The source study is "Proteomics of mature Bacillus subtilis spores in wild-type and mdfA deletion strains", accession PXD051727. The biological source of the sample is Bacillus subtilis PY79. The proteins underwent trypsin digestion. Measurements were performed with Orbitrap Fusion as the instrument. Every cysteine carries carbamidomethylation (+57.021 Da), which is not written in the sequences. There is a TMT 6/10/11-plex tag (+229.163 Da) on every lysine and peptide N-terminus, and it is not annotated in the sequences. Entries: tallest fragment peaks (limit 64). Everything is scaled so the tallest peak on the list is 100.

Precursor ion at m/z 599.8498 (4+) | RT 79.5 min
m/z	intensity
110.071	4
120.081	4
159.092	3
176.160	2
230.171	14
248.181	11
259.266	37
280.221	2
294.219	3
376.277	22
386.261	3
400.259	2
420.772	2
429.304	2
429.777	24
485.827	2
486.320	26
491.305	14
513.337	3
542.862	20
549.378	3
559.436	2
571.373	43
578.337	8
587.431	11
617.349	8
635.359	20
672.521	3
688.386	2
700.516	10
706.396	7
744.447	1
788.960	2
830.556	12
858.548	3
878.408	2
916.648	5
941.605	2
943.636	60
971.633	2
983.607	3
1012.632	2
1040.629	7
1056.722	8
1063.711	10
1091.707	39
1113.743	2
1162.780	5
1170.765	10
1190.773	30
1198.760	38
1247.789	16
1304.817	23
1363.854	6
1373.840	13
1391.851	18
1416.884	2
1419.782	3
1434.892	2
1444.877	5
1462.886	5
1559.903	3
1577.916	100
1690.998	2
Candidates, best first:
- KIPFFVGGSADLAGSN[+0.9840]K	99%
Mods: deamidation on N16
Formula: C102[13C]12H181N22[15N]3O30
Monoisotopic mass: 2395.3720 Da
Error: -0.8 ppm
Matched intensity: 53%
Cleavages seen: 14 of 16
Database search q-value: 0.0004
Source protein: Transketolase (tkt, P45694)
Matched peaks: y1 (376.277) | y2 (491.305) | y3 (578.337) | y4 (635.359) | y5 (706.396) | b1 (587.431) | b1^2+ (294.219) | b2 (700.516) | b5 (1091.707) | b6 (1190.773) | b7 (1247.789) | b8 (1304.817) | b9 (1391.851) | b10 (1462.886) | b11 (1577.916) | b12 (1690.998) | y4-H2O (617.349) | y5-H2O (688.386) | b9-H2O (1373.840) | b10-H2O (1444.877) | b11-H2O (1559.903) | a1 (559.436) | a2 (672.521) | a5 (1063.711) | a6 (1162.780) | a9 (1363.854) | a10 (1434.892) | F immonium (120.081) | tag ion (230.171)